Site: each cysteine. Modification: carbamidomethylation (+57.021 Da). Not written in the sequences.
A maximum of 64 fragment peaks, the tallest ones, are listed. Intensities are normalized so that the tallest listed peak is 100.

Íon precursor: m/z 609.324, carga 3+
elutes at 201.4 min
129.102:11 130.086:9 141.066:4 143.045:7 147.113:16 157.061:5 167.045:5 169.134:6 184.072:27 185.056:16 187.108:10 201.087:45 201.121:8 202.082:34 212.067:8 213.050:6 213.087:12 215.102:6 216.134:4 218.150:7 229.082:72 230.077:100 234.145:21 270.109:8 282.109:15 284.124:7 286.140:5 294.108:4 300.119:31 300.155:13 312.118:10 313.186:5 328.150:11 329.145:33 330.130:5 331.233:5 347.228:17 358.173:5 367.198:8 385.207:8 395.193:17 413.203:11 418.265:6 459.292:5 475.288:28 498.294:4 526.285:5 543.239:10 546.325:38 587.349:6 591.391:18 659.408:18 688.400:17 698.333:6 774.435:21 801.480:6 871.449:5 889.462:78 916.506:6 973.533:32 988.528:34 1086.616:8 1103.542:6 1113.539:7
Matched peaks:
147.113: y1
218.150: y2
331.233: y3
459.292: y4
587.349: y5
688.400: y6
801.480: y7
916.506: y8
973.533: y9
1086.616: y10
229.082: b2
328.150: b3
129.102: y1-H2O
130.086: y1-NH3
201.121: y2-NH3
201.087: a2
300.155: a3
282.109: internal-PDS-H2O
286.140: internal-LGD
300.119: internal-PDS
313.186: internal-QLA
358.173: internal-TQQ
413.203: internal-PDSL
526.285: internal-PDSLL
Interpretation: [+42.0106]-DAVPDSLLGDLTQQLAK
P(correct): 0.85
Lower-ranked matches: none close
Mods: acetylation on the N-terminus; Formula: C79H132N20O29; Calculated monoisotopic mass: 1824.9469 Da; Intensity explained: 35%; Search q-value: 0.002

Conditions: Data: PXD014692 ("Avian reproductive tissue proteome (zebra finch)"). The sample was obtained from Taeniopygia guttata. Recorded for this sample: run type: fraction series; extract: RIPA buffer protein extract, SDS-PAGE in-gel tryptic digest. Digestion protease: trypsin. The measurements used Q Exactive as the mass spectrometer and HCD for fragmentation.